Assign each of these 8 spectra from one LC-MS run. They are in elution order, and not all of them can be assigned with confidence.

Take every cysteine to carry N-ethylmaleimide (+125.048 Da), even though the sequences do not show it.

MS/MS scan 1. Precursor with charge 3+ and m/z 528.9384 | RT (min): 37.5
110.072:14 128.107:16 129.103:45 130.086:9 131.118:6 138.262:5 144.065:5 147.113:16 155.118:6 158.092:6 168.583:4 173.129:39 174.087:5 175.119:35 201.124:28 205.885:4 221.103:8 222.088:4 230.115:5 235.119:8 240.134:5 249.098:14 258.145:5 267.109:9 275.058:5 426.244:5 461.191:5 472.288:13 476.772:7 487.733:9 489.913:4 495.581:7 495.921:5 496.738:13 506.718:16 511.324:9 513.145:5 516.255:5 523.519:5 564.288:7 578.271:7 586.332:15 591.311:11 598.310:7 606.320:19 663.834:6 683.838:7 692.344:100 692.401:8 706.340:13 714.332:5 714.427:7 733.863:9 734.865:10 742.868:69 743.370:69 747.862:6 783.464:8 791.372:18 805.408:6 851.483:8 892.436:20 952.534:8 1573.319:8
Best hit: VTGDMQTHKNPSLR with an M+1 precursor
How sure: very strong
Mods: none; Matched intensity: 55%; Bonds covered: 10 of 13; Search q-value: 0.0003; Protein: Adenylyl cyclase-associated protein (capt, Q9VPX6); Protein positions: 586-599; Taxon: Drosophila melanogaster
Fragment matches:
m/z 110.072: immonium H
m/z 158.092: y1-17
m/z 173.129: a2
m/z 175.119: y1
m/z 201.124: b2
m/z 230.115: int. QT
m/z 240.134: b3-18
m/z 258.145: b3
m/z 426.244: y7^2
m/z 472.288: y4
m/z 476.772: y8^2
m/z 495.581: y13^3
m/z 586.332: y5
m/z 606.320: y10^2
m/z 663.834: y11^2
m/z 692.344: y12^2
m/z 714.427: y6
m/z 733.863: y13-18^2
m/z 742.868: y13^2
m/z 743.370: y13^2 13C
m/z 851.483: y7
m/z 952.534: y8

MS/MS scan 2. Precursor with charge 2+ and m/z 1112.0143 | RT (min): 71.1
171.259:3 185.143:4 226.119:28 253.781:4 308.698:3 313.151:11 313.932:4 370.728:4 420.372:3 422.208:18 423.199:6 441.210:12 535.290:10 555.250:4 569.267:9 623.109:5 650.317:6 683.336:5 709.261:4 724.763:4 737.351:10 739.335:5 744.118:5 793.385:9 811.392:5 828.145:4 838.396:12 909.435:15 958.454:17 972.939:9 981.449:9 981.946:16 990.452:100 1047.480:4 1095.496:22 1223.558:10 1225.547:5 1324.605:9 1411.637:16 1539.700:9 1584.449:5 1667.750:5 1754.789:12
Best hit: ELPQSQQSTQGEATSDIM[+15.9949]QK with an M+1 precursor
How sure: very strong
Mods: oxidation on M18; Matched intensity: 80%; Bonds covered: 14 of 19; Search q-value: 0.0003; Protein: Protein lava lamp (lva, Q8MSS1); Protein positions: 2493-2512; Taxon: Drosophila melanogaster
Fragment matches:
m/z 226.119: int. PQ
m/z 313.151: int. PQS
m/z 422.208: y3
m/z 441.210: int. PQSQ
m/z 535.290: y4
m/z 569.267: int. PQSQQ
m/z 650.317: y5
m/z 683.336: b6
m/z 737.351: y6
m/z 793.385: b7-18
m/z 811.392: b7
m/z 838.396: y7
m/z 909.435: y8
m/z 958.454: y18-64^2
m/z 981.946: y18-17^2
m/z 990.452: y18^2
m/z 1095.496: y10
m/z 1223.558: y11
m/z 1324.605: y12
m/z 1411.637: y13
m/z 1539.700: y14
m/z 1667.750: y15
m/z 1754.789: y16

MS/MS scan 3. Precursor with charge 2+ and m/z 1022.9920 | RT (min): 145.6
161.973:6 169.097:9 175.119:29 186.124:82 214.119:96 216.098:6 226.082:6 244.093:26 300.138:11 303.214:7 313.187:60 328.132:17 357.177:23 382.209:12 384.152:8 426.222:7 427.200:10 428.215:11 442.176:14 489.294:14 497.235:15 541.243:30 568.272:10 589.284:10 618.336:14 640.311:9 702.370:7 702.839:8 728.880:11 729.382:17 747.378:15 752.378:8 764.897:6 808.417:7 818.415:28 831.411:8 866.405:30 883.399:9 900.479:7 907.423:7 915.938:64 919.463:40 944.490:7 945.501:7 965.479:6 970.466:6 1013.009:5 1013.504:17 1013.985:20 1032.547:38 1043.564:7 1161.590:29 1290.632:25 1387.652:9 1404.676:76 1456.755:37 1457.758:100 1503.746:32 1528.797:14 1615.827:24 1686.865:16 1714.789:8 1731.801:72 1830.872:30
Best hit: NVVCVNEELTAEEWKR with an M+1 precursor
How sure: very strong
Mods: only the fixed ones; Matched intensity: 70%; Bonds covered: 15 of 15; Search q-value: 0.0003
Fragment matches:
m/z 175.119: y1
m/z 186.124: a2
m/z 214.119: b2
m/z 216.098: int. NE-28
m/z 226.082: int. NE-18
m/z 244.093: int. NE
m/z 300.138: int. VC-28
m/z 303.214: y2
m/z 313.187: b3
m/z 328.132: int. VC
m/z 427.200: int. VVC
m/z 442.176: int. CVN
m/z 489.294: y3
m/z 541.243: b4
m/z 618.336: y4
m/z 640.311: b5
m/z 702.839: y11^2
m/z 747.378: y5
m/z 752.378: y12^2
m/z 818.415: y6
m/z 866.405: y13^2
m/z 883.399: b7
m/z 907.423: y14-17^2
m/z 915.938: y14^2
m/z 919.463: y7
m/z 965.479: y15^2
m/z 1013.985: parent-17^2
m/z 1032.547: y8
m/z 1161.590: y9
m/z 1290.632: y10
m/z 1387.652: y11-17
m/z 1404.676: y11
m/z 1503.746: y12
m/z 1714.789: y13-17
m/z 1731.801: y13
m/z 1830.872: y14

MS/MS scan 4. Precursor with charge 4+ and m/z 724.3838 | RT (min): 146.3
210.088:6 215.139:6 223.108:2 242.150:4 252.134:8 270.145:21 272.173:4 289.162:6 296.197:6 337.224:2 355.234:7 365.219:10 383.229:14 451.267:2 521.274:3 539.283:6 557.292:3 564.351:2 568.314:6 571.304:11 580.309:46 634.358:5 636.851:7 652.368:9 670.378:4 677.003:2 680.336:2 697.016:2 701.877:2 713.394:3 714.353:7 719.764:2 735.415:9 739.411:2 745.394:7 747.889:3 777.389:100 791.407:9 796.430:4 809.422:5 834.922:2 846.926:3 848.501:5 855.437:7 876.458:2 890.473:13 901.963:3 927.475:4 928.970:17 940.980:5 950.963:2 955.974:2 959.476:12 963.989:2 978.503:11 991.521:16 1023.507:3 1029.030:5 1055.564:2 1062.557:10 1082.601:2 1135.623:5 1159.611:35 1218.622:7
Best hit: VTHLLGNIQN[+0.9840]GQQSEEARQM[+15.9949]AAVLLR with an M+1 precursor
How sure: strong
Mods: deamidation on N10 and oxidation on M20; Matched intensity: 32%; Bonds covered: 9 of 25; Protein: FI07923p (Karybeta3, Q9VN44); Protein positions: 39-64; Taxon: Drosophila melanogaster
Fragment matches:
m/z 242.150: int. AAV
m/z 355.234: int. AAVL
m/z 451.267: b4
m/z 564.351: b5
m/z 701.877: y12^2
m/z 713.394: y13-64^2
m/z 735.415: b7
m/z 745.394: y13^2
m/z 777.389: y21^3
m/z 809.422: y14^2
m/z 848.501: b8
m/z 901.963: y16^2
m/z 927.475: y17-64^2
m/z 950.963: y17-17^2
m/z 959.476: y17^2
m/z 1023.507: y18^2

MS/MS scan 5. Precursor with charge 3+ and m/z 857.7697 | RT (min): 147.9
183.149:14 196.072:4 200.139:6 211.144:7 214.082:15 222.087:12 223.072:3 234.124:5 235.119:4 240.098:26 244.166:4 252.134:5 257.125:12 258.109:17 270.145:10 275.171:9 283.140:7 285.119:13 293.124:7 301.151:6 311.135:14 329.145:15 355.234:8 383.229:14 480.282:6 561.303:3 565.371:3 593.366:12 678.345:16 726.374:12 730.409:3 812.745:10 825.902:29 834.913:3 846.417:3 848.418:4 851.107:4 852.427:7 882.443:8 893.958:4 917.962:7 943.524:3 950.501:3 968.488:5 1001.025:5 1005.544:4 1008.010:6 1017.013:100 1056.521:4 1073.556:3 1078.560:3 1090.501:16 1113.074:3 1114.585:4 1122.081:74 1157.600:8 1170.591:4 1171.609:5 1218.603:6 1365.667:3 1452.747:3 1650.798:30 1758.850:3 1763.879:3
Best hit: [+42.0106]-NTAPIPTALPSTFKPQGTTSEDGAK
How sure: strong
Mods: acetylation on the N-terminus; Matched intensity: 71%; Bonds covered: 12 of 24; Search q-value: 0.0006; Protein: 26S proteasome non-ATPase regulatory subunit 1 (Rpn2, Q9V3P6); Protein positions: 273-297; Taxon: Drosophila melanogaster
Fragment matches:
m/z 183.149: int. PI-28
m/z 200.139: y2-18
m/z 211.144: int. PI
m/z 240.098: b2-18
m/z 252.134: int. TAP-18
m/z 258.109: b2
m/z 270.145: int. TAP
m/z 275.171: y3
m/z 283.140: int. PQG
m/z 301.151: a3
m/z 311.135: b3-18
m/z 329.145: b3
m/z 383.229: int. TAPI
m/z 480.282: int. PIPTA
m/z 561.303: int. PSTFK
m/z 593.366: int. PIPTAL
m/z 825.902: y16^2
m/z 882.443: y17^2
m/z 917.962: y18^2
m/z 968.488: y19^2
m/z 1008.010: y20-18^2
m/z 1017.013: y20^2
m/z 1073.556: y21^2
m/z 1090.501: y11
m/z 1113.074: y22-18^2
m/z 1122.081: y22^2
m/z 1157.600: y23^2
m/z 1218.603: y12
m/z 1365.667: y13
m/z 1650.798: y16
m/z 1763.879: y17

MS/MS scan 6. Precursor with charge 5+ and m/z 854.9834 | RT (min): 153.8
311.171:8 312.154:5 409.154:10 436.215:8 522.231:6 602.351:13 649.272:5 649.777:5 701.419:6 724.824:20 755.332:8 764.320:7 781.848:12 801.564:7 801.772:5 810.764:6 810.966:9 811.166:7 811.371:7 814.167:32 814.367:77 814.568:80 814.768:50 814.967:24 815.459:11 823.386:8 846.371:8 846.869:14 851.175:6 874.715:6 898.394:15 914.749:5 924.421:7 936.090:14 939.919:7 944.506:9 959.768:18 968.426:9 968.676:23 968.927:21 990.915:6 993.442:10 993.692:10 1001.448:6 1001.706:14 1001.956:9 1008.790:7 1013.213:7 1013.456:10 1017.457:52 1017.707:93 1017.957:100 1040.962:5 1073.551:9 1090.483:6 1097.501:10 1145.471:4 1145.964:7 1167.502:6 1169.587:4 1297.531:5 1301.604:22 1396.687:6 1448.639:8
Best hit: SNPVDEKTEDEFAIAQM[+15.9949]HEFLEEHKHEFEGFDSSSR with an M+3 precursor
How sure: moderate
Also possible: SN[+0.9840]PVDEKTEDEFAIAQM[+15.9949]HEFLEEHKHEFEGFDSSSR with an M+2 precursor (very weak)
Deamidation and a 13C precursor both add about 1 Da.
Protein: BcDNA.LD23634 (BcDNA.LD23634, Q9V3Y5); Protein positions: 150-185; Taxon: Drosophila melanogaster
Fragment matches (top candidate):
m/z 436.215: y4
m/z 649.272: y11^2
m/z 649.777: y11^2 13C
m/z 755.332: y7
m/z 781.848: y13^2
m/z 814.167: y34^5
m/z 814.367: y34^5 13C
m/z 814.568: y34^5 13C2
m/z 814.768: y34^5 13C3
m/z 846.371: y14^2
m/z 846.869: y14^2 13C
m/z 874.715: y21^3
m/z 898.394: y22^3
m/z 936.090: y23^3
m/z 959.768: y24^3
m/z 1008.790: y25^3
m/z 1040.962: y17^2
m/z 1297.531: y11

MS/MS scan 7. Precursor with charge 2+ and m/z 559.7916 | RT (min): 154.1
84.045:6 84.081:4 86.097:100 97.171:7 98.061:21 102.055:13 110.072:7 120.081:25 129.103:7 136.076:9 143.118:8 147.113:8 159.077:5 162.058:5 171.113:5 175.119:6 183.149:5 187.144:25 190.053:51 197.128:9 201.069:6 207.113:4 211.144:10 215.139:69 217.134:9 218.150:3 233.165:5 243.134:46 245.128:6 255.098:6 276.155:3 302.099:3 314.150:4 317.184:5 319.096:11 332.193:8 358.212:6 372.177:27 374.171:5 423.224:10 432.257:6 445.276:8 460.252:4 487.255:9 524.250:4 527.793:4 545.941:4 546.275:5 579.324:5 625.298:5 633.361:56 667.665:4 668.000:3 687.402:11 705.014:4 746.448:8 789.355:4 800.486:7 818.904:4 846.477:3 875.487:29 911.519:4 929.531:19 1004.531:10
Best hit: [+42.0106]-M[+15.9949]ELEILNAK
How sure: strong
Mods: acetylation on the N-terminus and oxidation on M1; Matched intensity: 38%; Bonds covered: 7 of 8; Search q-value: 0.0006
Fragment matches:
m/z 84.045: immonium E-18
m/z 84.081: immonium K-17
m/z 86.097: immonium L/I
m/z 102.055: immonium E
m/z 129.103: y1-18
m/z 147.113: y1
m/z 162.058: a1
m/z 190.053: b1
m/z 218.150: y2
m/z 255.098: b2-64
m/z 319.096: b2
m/z 332.193: y3
m/z 372.177: int. ELE
m/z 445.276: y4
m/z 527.793: parent-64^2
m/z 687.402: y6
m/z 800.486: y7
m/z 911.519: y8-18
m/z 929.531: y8

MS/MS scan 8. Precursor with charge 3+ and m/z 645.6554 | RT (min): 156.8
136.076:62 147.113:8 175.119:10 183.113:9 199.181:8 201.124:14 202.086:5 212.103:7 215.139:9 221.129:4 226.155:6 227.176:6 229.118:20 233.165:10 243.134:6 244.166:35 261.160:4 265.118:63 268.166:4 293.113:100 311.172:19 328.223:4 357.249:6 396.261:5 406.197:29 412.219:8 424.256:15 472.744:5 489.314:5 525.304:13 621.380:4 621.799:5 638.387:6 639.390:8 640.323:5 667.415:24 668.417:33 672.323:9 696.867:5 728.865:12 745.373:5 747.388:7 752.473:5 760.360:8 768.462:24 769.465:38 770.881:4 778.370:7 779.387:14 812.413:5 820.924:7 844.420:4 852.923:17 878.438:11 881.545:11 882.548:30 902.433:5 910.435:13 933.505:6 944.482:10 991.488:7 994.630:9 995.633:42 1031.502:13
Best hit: IDFTLTNHNDDLM[+15.9949]VIR with an M+2 precursor
How sure: strong
Mods: oxidation on M13; Matched intensity: 18%; Bonds covered: 8 of 15; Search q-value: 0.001
Fragment matches:
m/z 175.119: y1
m/z 201.124: a2
m/z 229.118: b2
m/z 621.799: y10^2
m/z 640.323: y11-64^2
m/z 672.323: y11^2
m/z 696.867: y12-64^2
m/z 728.865: y12^2
m/z 747.388: y13-64^2
m/z 770.881: y13-17^2
m/z 779.387: y13^2
m/z 820.924: y14-64^2
m/z 852.923: y14^2
m/z 878.438: y15-64^2
m/z 910.435: y15^2
m/z 991.488: y8

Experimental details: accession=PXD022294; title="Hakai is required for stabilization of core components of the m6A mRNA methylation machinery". The analysed material came from Drosophila melanogaster. Experimental condition: strain: S2R+; material: cells; genotype: control knockdown (lacZ dsRNA). Digestion: trypsin. Instrument: Q Exactive Plus; fragmentation: HCD.